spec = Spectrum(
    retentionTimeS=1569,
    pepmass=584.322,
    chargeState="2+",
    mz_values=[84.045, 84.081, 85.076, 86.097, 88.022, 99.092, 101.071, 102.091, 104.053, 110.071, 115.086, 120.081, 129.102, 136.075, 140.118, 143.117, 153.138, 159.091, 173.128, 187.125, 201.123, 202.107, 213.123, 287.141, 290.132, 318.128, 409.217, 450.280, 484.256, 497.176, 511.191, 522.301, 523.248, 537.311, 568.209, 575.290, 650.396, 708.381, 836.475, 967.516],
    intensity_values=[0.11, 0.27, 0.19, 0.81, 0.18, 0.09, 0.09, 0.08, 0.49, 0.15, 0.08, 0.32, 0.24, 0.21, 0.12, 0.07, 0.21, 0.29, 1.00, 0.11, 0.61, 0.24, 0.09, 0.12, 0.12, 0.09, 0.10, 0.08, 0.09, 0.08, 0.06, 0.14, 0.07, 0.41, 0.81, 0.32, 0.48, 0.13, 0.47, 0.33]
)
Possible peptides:
* SLMWLSFRK (99%)
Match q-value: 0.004; From protein: Vitamin K epoxide reductase complex subunit 1 (VKORC1, Q9BQB6); Taxon: Homo sapiens; Neutral mass: 1166.629 Da; Order not shown by the fragments: S1-L2, F7-K9
Fragment annotation:
450.280 y3
537.311 y4
650.396 y5
836.475 y6
967.516 y7
484.256 y7 2+
201.123 b2
129.102 y1-H2O
173.128 a2
290.132 MW-CO internal
318.128 MW internal
84.081 imm. K-NH3
86.097 imm. L/I
104.053 imm. M
120.081 imm. F
159.091 imm. W

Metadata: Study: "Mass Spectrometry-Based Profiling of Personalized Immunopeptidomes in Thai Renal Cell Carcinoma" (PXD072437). Sample: Homo sapiens. Sample details: material: kidney tumour tissue; clinical group: renal cell carcinoma; extract: HLA class I immunopeptides (W6/32 immunoprecipitation); fraction: 7. Enzyme field: none; sample not digested. Mass spectrometer used: Q Exactive HF.